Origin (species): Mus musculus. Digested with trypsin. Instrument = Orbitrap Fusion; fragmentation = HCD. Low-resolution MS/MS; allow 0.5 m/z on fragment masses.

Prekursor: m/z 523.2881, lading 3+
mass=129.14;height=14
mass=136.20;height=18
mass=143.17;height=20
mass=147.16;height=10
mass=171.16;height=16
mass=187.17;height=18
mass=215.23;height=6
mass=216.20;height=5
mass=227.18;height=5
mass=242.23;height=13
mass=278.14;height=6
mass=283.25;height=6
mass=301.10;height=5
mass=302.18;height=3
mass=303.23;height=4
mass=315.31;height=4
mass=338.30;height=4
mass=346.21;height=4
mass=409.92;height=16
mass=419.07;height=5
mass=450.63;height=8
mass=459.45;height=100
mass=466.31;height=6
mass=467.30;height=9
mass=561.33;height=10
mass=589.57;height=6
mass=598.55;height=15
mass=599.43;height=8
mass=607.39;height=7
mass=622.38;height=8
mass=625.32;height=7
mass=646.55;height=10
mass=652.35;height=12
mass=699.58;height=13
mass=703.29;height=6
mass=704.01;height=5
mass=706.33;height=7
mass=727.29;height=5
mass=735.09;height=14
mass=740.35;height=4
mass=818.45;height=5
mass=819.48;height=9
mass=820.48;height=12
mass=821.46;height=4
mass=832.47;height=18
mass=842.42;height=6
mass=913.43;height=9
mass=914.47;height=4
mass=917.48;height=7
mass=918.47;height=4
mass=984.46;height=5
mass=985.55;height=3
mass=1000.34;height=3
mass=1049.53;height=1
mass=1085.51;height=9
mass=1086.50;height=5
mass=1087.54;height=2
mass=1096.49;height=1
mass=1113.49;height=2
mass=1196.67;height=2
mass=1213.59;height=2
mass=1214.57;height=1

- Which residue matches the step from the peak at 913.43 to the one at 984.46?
  Difference 71.03, in line with alanine (A) (residue mass 71.04).

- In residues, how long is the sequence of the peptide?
  It has 15 residues.

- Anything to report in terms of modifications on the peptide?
  No, none to report.

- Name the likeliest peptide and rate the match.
  VAALQTAADAFYKAK
Reliability: 0.99
Close rivals: none

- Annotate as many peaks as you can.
  143.17 a2, 136.20 imm Y, 171.16 b2, 598.55 y11-H2O++, 129.14 y1-H2O, 735.09 y14++, 699.58 y13++, 242.23 b3, 147.16 y1, 913.43 y8, 1085.51 y10, 607.39 y11++, 466.31 b5-NH3, 842.42 y7, 984.46 y9, 1086.50 y10 isotope, 346.21 y3, 914.47 y8 isotope, 985.55 y9 isotope, 1213.59 y11, 1214.57 y11 isotope